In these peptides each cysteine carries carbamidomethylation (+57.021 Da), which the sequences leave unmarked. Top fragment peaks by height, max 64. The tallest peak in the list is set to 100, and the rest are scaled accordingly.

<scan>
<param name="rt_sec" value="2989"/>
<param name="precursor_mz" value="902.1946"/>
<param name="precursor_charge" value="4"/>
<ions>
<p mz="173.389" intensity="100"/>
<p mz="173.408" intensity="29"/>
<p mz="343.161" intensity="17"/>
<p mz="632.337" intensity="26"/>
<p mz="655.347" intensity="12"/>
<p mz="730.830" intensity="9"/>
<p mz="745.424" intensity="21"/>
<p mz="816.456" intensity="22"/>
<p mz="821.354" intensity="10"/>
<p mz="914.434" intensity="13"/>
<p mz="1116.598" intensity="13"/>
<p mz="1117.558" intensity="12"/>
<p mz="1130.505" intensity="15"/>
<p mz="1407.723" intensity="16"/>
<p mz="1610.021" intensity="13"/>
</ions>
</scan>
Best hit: NEVLAQCVSEVETQVLADNVYQNWALSAAEVR (confidence 0.90)
Molecular formula: C155H245N43O54S
Monoisotopic mass: 3604.7468 Da
Matched intensity: 47%
Cleavages seen: 9 of 31
Taxon: Ferrimicrobium acidiphilum
Neutral mass: 3604.749 Da
Order not fixed by the main ion series: N1-V3, L4-Q6, C7-V8, S9-E10, V11-V20, Y21-Q22, N23-W24, S27-R32
Fragment ions:
632.337 y6+
816.456 y8+
745.424 y7+
343.161 b3+
1407.723 y12+
1130.505 b10+
1116.598 y10+
914.434 b8+
655.347 b6+

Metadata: Taxonomy: Ferrimicrobium acidiphilum DSM 19497. Recorded for this sample: run type: fraction series; strain: DSM 19497; material: cells; fraction: basic reverse phase fraction 11. Digestion of the proteins employed trypsin. These are HCD spectra acquired on Orbitrap Fusion.